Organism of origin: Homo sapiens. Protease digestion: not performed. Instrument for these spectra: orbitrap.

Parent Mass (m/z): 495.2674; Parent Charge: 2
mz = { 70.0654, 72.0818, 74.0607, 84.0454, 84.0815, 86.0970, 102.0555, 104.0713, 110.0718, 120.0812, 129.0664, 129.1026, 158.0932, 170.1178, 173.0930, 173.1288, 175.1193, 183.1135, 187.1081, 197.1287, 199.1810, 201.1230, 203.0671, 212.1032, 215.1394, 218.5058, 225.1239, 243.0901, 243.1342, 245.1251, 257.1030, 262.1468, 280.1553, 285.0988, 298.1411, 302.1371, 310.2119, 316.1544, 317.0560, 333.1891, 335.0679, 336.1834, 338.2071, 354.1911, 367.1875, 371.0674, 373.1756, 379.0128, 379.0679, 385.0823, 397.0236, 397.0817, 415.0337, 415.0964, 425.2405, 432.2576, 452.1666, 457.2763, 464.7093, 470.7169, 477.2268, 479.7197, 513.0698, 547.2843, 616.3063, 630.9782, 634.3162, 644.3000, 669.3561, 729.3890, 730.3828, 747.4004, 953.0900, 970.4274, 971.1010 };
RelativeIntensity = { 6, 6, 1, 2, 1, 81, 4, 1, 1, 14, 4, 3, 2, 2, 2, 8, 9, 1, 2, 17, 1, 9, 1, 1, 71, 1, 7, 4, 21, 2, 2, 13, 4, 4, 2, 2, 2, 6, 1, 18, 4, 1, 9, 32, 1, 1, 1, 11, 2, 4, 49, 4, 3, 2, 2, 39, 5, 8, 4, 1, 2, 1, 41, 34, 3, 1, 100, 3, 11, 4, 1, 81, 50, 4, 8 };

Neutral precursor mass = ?
Result 988.520 Da; calc: (m/z − 1.00728) × 2.

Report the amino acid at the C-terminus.
Residue: arginine (R).

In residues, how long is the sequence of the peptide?
It has 9 residues.

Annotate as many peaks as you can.
m/z 72.0818: imm. V
m/z 84.0454: imm. E-H2O
m/z 86.0970: imm. L/I
m/z 102.0555: a1
m/z 158.0932: y1-NH3
m/z 173.1288: internal-LS-CO
m/z 175.1193: y1
m/z 183.1135: internal-LS-H2O
m/z 201.1230: internal-LS
m/z 203.0671: internal-SD
m/z 215.1394: a2
m/z 225.1239: b2-H2O
m/z 243.1342: b2
m/z 245.1251: y2-NH3
m/z 302.1371: internal-SDV
m/z 333.1891: y3
m/z 338.2071: b3-H2O
m/z 425.2405: b4-H2O
m/z 432.2576: y4
m/z 547.2843: y5
m/z 616.3063: y6-H2O
m/z 634.3162: y6
m/z 729.3890: y7-H2O
m/z 747.4004: y7

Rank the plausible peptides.
EILSDVASR, 0.99

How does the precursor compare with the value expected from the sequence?
Error +1.3 ppm vs. calculated m/z 495.2667.

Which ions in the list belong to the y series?
y1, y3, y4, y5, y6 and y7.

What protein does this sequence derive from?
Cysteine protease ATG4B (ATG4B, Q9Y4P1), residues 41 to 49.

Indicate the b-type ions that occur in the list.
b2.